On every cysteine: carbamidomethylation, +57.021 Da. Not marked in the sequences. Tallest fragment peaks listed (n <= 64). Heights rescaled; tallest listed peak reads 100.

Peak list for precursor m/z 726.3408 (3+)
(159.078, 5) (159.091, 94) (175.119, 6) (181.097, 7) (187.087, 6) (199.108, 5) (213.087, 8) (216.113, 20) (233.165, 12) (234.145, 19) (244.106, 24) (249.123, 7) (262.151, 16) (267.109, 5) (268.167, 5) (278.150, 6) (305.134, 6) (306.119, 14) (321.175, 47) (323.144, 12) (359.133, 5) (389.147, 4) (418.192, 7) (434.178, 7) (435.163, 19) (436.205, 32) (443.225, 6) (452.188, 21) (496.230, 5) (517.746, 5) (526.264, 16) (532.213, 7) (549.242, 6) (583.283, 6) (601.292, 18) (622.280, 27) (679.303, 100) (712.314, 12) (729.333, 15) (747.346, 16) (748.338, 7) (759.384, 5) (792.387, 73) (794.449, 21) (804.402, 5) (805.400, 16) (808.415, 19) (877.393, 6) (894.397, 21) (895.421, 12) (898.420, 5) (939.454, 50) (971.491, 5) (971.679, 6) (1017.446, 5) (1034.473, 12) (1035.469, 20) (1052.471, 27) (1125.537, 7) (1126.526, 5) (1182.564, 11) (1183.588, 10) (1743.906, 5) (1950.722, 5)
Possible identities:
1. QGHEPPTFTGWFLGWDSSK, probability 99%
Mods: none
Formula: C102H137N25O29
Monoisotopic mass: 2176.0014 Da
Mass error: -0.4 ppm
Backbone bonds with an ion: 14 of 18
From protein: Scinderin (SCIN, Q9Y6U3)
Protein's organism: Homo sapiens
Observed mass: 2176.001 Da
Stretches of unproven order: Q1-H3, P6-T7, S18-K19
Peaks accounted for: TG internal = 159.078, immonium W = 159.091, PT-H2O internal = 181.097, PT internal = 199.108, GW-CO internal = 216.113, y2 = 234.145, GW internal = 244.106, TF internal = 249.123, HE internal = 267.109, b3-H2O = 305.134, b3-NH3 = 306.119, y3 = 321.175, b3 = 323.144, GWD internal = 359.133, WDS internal = 389.147, y4-H2O = 418.192, b4-H2O = 434.178, b4-NH3 = 435.163, y4 = 436.205, PPTF internal = 443.225, b4 = 452.188, b10-H2O++ = 517.746, b5-NH3 = 532.213, b5 = 549.242, y5 = 622.280, y6 = 679.303, b7-H2O = 729.333, b7 = 747.346, y7 = 792.387, b8-NH3 = 877.393, b8 = 894.397, y8 = 939.454, b10-H2O = 1034.473, b10-NH3 = 1035.469, b10 = 1052.471, y9 = 1125.537, y10 = 1182.564

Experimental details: Sample source (organism): Homo sapiens. Sample conditions: material: cartilage tissue; clinical group: osteoarthritis; extract: tryptic peptide digest. Digestion enzyme: trypsin. Fragmentation: HCD; instrument: Q Exactive.